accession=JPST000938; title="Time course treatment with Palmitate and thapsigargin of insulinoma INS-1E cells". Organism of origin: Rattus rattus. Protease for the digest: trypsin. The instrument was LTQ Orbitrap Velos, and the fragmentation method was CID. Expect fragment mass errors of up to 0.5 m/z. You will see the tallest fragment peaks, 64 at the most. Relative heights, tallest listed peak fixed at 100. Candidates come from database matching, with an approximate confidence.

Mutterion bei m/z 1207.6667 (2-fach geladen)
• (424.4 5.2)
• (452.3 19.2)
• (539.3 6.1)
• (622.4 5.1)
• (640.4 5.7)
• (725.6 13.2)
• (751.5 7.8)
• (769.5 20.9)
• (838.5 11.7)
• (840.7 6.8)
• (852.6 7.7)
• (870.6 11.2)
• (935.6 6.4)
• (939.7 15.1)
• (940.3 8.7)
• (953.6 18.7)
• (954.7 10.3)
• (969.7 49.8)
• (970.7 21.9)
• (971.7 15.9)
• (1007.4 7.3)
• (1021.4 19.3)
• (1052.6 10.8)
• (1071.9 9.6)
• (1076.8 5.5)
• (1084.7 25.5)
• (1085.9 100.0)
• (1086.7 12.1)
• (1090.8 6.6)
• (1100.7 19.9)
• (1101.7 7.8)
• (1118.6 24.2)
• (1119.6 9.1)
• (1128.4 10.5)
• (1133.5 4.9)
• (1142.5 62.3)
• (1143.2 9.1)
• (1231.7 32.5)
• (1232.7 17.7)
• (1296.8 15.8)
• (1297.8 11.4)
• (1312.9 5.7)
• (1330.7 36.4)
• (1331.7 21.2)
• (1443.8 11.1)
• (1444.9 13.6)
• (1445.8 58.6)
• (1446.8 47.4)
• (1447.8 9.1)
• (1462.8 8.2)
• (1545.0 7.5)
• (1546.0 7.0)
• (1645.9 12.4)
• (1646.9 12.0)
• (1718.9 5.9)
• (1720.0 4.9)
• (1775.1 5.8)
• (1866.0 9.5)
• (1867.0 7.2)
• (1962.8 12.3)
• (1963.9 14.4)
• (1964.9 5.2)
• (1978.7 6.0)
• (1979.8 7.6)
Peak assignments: 969.7 y5, 1084.7 y6 +D, 1296.8 y8 +LV, 1443.8 y9 +F, 1545.0 y10 +T, 1645.9 y11 +T, 1775.1 y12 +E, 452.3 b1 +[+304.2054]-F, 539.3 b2 +S, 640.4 b3 +T, 769.5 b4 +E, 870.6 b5 +T, 1118.6 b7 +TF, 1231.7 b8 +L, 1330.7 b9 +V, 1445.8 b10 +D, 939.7 b11^2 +K[+304.2054], 1085.9 b13^2 +YE, 1142.5 b14^2 +I, 622.4 b3-H2O, 751.5 b4-H2O, 852.6 b5-H2O, 953.6 b6-H2O, 1100.7 b7-H2O, 1312.9 b9-H2O, 424.4 a1, 954.7 b6-H2O isotope, 970.7 y5 isotope, 1101.7 b7-H2O isotope, 1119.6 b7 isotope, 1232.7 b8 isotope, 1297.8 y8 isotope, 1331.7 b9 isotope, 1446.8 b10 isotope, 1546.0 y10 isotope, 1646.9 y11 isotope
Peptide call: [+304.2054]-FSTETTFLVDK[+304.2054]YEIL
Conf.: confident
Formula: C99[13C]14H176N22[15N]2O33; Calculated mass: 2413.3242 Da; Precursor error: -2.2 ppm; Intensity explained: 74%; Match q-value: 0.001; Neutral mass: 2413.319 Da; Stretches of unproven order: Y12-E13